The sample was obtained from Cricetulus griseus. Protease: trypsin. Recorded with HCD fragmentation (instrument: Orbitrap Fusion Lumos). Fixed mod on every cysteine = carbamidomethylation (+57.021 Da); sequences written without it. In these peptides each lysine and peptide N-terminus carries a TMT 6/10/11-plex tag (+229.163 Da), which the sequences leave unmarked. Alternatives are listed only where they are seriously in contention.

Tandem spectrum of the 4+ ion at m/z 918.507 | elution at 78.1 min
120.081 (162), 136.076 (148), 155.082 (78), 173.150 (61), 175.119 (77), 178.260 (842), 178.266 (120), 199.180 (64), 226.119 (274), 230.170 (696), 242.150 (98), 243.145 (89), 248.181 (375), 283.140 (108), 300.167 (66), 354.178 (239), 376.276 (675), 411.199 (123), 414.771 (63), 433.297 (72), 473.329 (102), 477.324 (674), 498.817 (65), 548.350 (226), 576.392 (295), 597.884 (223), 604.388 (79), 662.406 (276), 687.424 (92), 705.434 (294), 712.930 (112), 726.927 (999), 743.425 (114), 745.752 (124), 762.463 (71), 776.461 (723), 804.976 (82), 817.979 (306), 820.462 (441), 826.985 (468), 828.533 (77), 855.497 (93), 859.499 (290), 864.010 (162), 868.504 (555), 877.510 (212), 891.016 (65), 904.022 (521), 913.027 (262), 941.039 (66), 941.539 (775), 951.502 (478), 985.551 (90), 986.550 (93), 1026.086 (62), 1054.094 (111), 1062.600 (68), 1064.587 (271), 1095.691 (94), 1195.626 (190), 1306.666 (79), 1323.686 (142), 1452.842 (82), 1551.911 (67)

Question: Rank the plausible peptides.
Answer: GSPKPAVVEEVTTAGPQQIQMLMDEVTK
Posterior probability: 99%

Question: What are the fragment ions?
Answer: 155.082 = internal GP, 226.119 = internal PQ, 230.170 = tag ion, 242.150 = internal QI, 283.140 = internal GPQ, 354.178 = internal PQQ, 376.276 = y1, 411.199 = internal GPQQ, 414.771 = b4++, 477.324 = y2, 498.817 = b6++, 548.350 = b7++, 576.392 = y3, 597.884 = b8++, 662.406 = b9++, 687.424 = y4-H2O, 705.434 = y4, 726.927 = b10++, 776.461 = b11++, 817.979 = b12-H2O++, 820.462 = y5, 826.985 = b12++, 828.533 = b4, 868.504 = b13-H2O++, 877.510 = b13++, 904.022 = b14-H2O++, 913.027 = b14++, 941.539 = b15++, 951.502 = y6, 1054.094 = b17++, 1064.587 = y7, 1095.691 = b7, 1195.626 = y8, 1306.666 = y9-NH3, 1323.686 = y9, 1452.842 = b10, 1551.911 = b11

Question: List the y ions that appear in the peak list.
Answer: y1, y2, y3, y4, y5, y6, y7, y8 and y9.